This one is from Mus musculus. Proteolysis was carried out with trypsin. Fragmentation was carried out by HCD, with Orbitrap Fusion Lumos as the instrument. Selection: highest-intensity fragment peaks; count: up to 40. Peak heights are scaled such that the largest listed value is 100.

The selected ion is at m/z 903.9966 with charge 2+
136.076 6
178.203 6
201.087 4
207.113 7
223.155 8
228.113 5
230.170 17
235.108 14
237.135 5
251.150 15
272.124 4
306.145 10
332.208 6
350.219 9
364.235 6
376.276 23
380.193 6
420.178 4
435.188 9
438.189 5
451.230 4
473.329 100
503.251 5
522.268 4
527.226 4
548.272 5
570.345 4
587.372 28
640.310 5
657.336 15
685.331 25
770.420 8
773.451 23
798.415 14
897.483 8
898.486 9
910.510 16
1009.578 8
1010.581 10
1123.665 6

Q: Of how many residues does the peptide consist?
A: Residue count: 13.

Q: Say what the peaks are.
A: y2 at 473.329, y3 at 587.372, b6 at 685.331, y4 at 773.451, y1 at 376.276, tag ion at 230.170, y5 at 910.510, a6 at 657.336, internal-LH at 251.150, b2 at 235.108, b7 at 798.415, b3 at 306.145, b4 at 435.188, internal-HLV at 350.219, b8 13C at 898.486, a7 at 770.420, b8 at 897.483, internal-LH-CO at 223.155, y6 at 1009.578, a2 at 207.113, imm. Y at 136.076, internal-LHL at 364.235, internal-ELH at 380.193, internal-VH at 237.135, b5 at 548.272, internal-HWN at 438.189, internal-AE at 201.087, internal-AELH at 451.230, y3-NH3 at 570.345, internal-AAE at 272.124

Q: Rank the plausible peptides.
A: YAAELHLVHWNPK[+229.1629]
Confidence in the match: confident, 99%
Not ruled out: none close

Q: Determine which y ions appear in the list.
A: y1, y2, y3, y4, y5 and y6.